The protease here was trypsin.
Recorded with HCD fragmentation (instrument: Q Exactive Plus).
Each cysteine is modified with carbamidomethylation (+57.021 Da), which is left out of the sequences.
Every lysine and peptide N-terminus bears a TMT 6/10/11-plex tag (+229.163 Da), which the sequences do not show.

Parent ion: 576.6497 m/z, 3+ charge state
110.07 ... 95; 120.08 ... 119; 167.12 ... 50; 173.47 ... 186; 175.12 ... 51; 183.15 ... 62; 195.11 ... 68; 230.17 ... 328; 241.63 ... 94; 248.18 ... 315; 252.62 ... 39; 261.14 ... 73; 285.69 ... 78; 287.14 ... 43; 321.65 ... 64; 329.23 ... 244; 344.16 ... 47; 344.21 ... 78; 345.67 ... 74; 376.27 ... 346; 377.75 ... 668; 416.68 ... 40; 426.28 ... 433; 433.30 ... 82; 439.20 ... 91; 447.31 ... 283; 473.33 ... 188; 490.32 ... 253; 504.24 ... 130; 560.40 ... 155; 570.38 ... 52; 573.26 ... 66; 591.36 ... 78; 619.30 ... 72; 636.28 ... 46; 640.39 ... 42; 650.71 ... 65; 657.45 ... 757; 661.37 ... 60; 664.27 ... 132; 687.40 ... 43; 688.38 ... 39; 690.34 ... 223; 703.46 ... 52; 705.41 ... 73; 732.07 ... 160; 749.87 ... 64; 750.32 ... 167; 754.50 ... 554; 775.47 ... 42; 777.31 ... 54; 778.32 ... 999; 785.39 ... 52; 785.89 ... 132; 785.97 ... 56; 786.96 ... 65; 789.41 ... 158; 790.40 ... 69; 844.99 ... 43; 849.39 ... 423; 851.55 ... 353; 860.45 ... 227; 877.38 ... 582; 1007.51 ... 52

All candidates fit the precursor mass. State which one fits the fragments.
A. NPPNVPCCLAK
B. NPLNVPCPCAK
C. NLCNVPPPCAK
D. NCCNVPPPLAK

Option D, NCCNVPPPLAK. Number of matched b and y ions: 4 for A, 3 for B, 3 for C and 14 for D.

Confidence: confident
Interpreted peaks: 376.27 y1; 447.31 y2; 560.40 y3; 657.45 y4; 329.23 y4^2; 754.50 y5; 377.75 y5^2; 851.55 y6; 426.28 y6^2; 344.21 b1; 504.24 b2; 664.27 b3; 778.32 b4; 877.38 b5; 636.28 a3; 750.32 a4; 849.39 a5; 167.12 PP-28 internal; 195.11 PP internal; 230.17 intact tag